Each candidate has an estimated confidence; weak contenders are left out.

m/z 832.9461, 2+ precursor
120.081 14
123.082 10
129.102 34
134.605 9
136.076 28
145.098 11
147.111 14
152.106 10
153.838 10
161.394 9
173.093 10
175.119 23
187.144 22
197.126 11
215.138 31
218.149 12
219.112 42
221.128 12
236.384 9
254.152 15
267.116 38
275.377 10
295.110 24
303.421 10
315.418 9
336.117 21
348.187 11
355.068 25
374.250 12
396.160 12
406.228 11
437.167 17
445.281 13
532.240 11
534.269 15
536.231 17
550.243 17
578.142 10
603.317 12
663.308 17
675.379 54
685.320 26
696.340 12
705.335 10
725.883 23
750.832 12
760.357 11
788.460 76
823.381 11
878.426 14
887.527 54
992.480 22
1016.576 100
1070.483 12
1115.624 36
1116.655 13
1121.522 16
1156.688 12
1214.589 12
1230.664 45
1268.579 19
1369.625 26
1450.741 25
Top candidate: LTGYDVEVITEAAKR - very high, 99%
PTMs: none | Calculated mass: 1663.8781 Da | Precursor mass error: -0.3 ppm | Share of listed intensity explained: 50% | Protein match: Cystine ABC transporter (Substrate-binding lipoprotein) (BATR1942_20480, A0ABM5M4V6) | Taxon: Bacillus atrophaeus | Measured neutral mass: 1663.878 Da
Annotation: 136.076 imm Y, 175.119 y1, 187.144 a2, 197.126 b2-H2O, 215.138 b2, 254.152 b3-H2O, 336.117 int GYD, 374.250 y3, 437.167 int TGYD, 445.281 y4, 532.240 b5-H2O, 550.243 b5, 675.379 y6, 725.883 y13 2+, 760.357 b7-H2O, 788.460 y7, 887.527 y8, 1016.576 y9, 1115.624 y10, 1230.664 y11, 1450.741 y13

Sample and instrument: The specimen is from Bacillus atrophaeus ATCC 9372. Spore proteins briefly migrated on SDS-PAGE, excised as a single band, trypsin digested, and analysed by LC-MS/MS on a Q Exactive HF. The sample: strain: ATCC 9372; material: spores; extract: SDS-PAGE single band, trypsin digest. Protease: trypsin. Which instrument? Q Exactive HF.